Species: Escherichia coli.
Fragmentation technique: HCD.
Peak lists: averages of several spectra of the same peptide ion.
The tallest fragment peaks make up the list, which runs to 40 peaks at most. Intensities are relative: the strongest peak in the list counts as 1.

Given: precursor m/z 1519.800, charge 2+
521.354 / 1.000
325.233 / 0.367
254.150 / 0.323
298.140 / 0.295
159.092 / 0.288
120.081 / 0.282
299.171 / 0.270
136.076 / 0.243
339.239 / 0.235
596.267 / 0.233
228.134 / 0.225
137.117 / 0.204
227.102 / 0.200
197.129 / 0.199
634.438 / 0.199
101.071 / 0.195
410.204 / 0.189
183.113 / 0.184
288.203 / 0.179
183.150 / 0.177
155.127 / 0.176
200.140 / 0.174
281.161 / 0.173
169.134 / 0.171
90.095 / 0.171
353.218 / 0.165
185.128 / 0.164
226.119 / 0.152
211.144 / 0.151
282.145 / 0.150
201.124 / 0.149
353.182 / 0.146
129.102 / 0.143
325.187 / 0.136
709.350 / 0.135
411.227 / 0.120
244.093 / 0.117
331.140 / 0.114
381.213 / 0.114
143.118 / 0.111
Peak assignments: y5 521.354 | y3 325.233 | int(PVG) 254.150 | imm(W) 159.092 | b3 299.171 | imm(Y) 136.076 | b2 228.134 | y1-H2O 137.117 | int(PV) 197.129 | y6 634.438 | a1 101.071 | int(SL-H2O) 183.113 | int(LP-CO) 183.150 | y1 155.127 | a2 200.140 | b3-H2O 281.161 | int(PV-CO) 169.134 | int(LP) 211.144 | b3-NH3 282.145 | int(SL) 201.124 | int(EN) 244.093 | int(SGW) 331.140 | b4-NH3 381.213
Call: QVAVSGWQENSGVSLEQLVETYLPVGLK(+8.01) [60%]; other [40%]